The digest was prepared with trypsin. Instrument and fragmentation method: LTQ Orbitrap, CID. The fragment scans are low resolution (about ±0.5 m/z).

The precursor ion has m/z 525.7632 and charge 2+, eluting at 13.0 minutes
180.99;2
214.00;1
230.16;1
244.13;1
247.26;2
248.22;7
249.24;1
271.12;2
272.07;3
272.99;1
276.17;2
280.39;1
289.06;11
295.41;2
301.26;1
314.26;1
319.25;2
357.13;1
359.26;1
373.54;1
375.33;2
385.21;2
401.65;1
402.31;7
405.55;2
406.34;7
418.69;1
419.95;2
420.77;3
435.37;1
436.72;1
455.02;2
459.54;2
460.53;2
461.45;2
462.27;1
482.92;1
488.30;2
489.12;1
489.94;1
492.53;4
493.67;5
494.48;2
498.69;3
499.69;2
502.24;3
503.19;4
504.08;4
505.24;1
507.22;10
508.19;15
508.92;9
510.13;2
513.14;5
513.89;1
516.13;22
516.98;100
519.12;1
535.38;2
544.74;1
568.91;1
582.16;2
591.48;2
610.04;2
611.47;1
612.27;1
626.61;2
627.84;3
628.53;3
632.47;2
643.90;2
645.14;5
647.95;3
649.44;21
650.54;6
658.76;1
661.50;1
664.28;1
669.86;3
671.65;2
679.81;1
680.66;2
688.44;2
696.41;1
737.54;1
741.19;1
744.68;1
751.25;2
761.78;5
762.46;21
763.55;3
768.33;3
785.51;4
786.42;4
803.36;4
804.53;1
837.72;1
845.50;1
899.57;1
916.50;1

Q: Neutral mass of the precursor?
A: Computed: 1049.512 Da. Method: (m/z − 1.00728) × 2.

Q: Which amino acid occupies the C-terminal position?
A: Lysine, written K.

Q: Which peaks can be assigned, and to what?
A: 248.22 -> y2 | 271.12 -> b2-H2O | 272.07 -> b2-NH3 | 289.06 -> b2 | 402.31 -> b3 | 406.34 -> y4 | 516.13 -> b4 | 516.98 -> precursor-H2O²⁺ | 645.14 -> b5 | 649.44 -> y6 | 650.54 -> y6+i | 762.46 -> y7 | 763.55 -> y7+i | 803.36 -> b7 | 804.53 -> b7+i

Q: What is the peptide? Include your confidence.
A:
1) C[+57.0215]QINESAPK[+4.0251] | 0.99

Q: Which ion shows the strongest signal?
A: At m/z 516.98: precursor-H2O²⁺, corresponding to the whole peptide after loss of water.

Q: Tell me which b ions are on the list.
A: b2, b3, b4, b5 and b7.